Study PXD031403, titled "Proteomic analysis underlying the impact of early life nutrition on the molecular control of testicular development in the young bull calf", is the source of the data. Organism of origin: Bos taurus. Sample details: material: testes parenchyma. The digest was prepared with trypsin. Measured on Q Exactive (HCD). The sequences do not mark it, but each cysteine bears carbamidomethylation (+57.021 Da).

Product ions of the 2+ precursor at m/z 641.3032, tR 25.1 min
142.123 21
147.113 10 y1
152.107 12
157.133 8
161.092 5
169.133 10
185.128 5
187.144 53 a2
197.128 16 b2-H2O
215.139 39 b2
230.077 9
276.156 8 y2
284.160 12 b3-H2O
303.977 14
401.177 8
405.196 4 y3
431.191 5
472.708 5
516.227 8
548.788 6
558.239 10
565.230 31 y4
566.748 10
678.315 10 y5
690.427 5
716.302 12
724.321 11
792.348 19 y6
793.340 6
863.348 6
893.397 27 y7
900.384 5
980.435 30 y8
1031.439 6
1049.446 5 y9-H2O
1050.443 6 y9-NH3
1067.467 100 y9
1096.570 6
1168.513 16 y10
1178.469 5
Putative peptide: LTSSTNICEEK - 99%
Mods: only the fixed ones; Formula: C51H88N14O22S; Calculated monoisotopic mass: 1280.5918 Da; Mass error: +0.0 ppm; Intensity explained: 66%; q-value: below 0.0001; Protein: Serine/threonine kinase 31 (STK31, A0AAA9TTV1); Protein positions: 218-228; Taxon: Bos taurus; Precursor neutral mass: 1280.592 Da; Residues whose order the peaks leave open: none